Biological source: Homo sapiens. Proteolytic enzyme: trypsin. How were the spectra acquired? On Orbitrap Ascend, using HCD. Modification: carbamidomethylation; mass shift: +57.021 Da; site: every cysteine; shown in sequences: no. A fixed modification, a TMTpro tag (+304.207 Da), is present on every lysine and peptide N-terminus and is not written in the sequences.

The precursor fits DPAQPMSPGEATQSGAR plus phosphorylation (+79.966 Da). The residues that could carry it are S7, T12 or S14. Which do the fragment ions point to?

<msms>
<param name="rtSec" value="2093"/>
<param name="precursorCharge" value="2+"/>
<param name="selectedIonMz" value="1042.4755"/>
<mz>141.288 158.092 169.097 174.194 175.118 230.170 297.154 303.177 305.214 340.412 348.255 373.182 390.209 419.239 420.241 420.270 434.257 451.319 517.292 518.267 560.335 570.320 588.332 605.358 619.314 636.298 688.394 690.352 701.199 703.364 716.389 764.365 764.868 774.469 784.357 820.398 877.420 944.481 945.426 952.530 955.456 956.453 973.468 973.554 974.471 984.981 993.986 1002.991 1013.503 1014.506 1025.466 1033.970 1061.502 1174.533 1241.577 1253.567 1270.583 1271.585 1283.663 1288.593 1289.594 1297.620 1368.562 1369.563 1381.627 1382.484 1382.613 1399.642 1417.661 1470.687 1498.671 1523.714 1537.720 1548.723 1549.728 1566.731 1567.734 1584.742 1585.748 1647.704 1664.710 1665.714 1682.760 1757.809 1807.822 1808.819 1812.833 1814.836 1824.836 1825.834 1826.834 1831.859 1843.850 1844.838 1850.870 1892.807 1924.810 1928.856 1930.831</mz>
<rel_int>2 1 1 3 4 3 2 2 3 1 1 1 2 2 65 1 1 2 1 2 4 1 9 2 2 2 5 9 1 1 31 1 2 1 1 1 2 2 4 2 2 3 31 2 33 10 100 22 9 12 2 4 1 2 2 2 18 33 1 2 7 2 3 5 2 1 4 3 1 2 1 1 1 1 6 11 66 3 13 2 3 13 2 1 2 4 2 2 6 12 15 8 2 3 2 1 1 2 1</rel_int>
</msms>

A modification at S7 accounts for y6 at 619.314, y7 at 690.352 and y10 at 973.468, whereas one at T12 does not. The ions y6 at 619.314, y7 at 690.352 and y10 at 973.468 fit S7 and not S14. The modification is on S7: DPAQPMS(+79.97)PGEATQSGAR.

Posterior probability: 99%
Labelled peaks:
175.118 y1
303.177 y3
390.209 y4
518.267 y5
619.314 y6
690.352 y7
973.468 y10
1368.562 y13
1664.710 y16
420.241 b1
517.292 b2
588.332 b3
716.389 b4
944.481 b6
158.092 y1-NH3
373.182 y4-NH3
955.456 y10-H2O
1270.583 y13-H3PO4
1566.731 y16-H3PO4
570.320 b3-H2O
1013.503 b7-H3PO4
1892.807 b16-NH3
560.335 a3
688.394 a4
1033.970 p-NH3^2
297.154 PAQ internal
305.214 cleaved tag
974.471 y10 isotope